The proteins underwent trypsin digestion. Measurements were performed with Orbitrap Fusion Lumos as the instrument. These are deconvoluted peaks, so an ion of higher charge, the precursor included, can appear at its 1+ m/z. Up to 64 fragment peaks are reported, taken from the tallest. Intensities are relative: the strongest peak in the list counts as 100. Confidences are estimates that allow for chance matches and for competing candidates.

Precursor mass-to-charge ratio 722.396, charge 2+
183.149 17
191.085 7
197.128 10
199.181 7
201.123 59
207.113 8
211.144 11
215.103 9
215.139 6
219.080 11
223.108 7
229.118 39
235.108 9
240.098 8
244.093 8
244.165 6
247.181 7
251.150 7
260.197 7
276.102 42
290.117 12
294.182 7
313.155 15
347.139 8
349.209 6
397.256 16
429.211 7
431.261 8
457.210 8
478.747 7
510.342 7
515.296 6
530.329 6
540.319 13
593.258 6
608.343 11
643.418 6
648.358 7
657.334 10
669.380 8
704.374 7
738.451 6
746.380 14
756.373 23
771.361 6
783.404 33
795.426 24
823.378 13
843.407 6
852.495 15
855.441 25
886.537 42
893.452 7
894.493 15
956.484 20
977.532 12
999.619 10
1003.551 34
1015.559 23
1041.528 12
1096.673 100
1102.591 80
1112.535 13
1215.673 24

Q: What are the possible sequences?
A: DIISYNDIIHLK 99%

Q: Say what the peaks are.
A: 201.12 a2+, 229.12 b2+, 260.20 y2+, 397.26 y3+, 510.34 y4+, 608.34 y10++, 738.45 y6+, 852.50 y7+, 1015.56 y8+, 1102.59 y9+, 1215.67 y10+

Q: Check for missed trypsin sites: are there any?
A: The peptide contains none.

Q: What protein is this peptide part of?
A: Nucleoporin NUP170 (NUP170, P38181), residues 1464 to 1475.

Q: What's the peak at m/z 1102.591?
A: You are looking at y9+ at m/z 1102.591, which corresponds to the last 9 residues (SYNDIIHLK), charge 1+.